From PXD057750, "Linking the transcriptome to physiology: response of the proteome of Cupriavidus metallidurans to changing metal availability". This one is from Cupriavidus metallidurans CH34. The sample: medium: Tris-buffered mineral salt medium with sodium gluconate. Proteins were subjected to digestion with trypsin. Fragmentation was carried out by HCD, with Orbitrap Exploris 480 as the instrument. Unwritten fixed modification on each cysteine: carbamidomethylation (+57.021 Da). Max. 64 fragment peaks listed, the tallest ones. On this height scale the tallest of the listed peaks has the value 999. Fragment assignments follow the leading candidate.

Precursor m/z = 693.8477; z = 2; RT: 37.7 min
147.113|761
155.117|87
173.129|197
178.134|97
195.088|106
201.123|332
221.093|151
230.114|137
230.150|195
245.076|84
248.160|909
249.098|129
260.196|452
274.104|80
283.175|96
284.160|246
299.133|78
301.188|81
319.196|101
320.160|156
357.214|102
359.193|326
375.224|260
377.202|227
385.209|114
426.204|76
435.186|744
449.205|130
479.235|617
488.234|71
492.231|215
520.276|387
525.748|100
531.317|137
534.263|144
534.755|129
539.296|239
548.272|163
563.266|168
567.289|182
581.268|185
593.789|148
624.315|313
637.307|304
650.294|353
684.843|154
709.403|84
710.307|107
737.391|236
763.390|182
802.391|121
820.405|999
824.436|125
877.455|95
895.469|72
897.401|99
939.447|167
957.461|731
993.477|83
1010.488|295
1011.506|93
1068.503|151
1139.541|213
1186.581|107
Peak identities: 147.113 y1, 173.129 a2, 195.088 int HG, 201.123 b2, 230.114 int TQ, 230.150 y2-18, 245.076 int DE, 248.160 y2, 274.104 int SAD, 284.160 b3-18, 359.193 y3-18, 377.202 y3, 479.235 y9^2+, 492.231 y4, 534.263 y10-18^2+, 534.755 y10-17^2+, 539.296 a5, 563.266 y5, 567.289 b5, 593.789 y11^2+, 624.315 b6, 637.307 y12^2+, 650.294 y6, 684.843 prec-18^2+, 709.403 a7, 737.391 b7, 763.390 y7, 802.391 y8-18, 820.405 y8, 824.436 b8, 877.455 b9-18, 895.469 b9, 939.447 y9-18, 957.461 y9, 993.477 b10-17, 1010.488 b10, 1068.503 y10-17, 1139.541 b11, 1186.581 y11
Proposed sequence: LSTQHGLSADETK (0.99)
Modifications: none | Monoisotopic mass: 1385.6787 Da | Bond coverage: 11 of 12 | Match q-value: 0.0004 | Source protein: Aspartate-semialdehyde dehydrogenase (asd, Q1LKH8) | Location: 204-216 | Order not fixed by the main ion series: T3-Q4